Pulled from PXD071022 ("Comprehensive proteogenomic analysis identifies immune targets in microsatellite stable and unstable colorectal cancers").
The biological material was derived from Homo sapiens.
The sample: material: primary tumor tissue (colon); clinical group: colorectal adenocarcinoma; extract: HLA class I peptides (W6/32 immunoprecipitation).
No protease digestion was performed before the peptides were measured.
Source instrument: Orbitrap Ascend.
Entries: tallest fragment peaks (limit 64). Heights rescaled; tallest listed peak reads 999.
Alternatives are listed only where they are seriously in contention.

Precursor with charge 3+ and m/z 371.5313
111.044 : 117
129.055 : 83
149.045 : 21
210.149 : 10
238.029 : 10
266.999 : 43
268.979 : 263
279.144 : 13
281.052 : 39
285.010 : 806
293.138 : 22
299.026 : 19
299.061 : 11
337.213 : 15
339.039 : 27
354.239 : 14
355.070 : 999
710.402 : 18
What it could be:
- TETALYRKM [60%]
- none of these [40%]
Neutral mass: 1111.572 Da
Fragment assignments:
y5: 710.402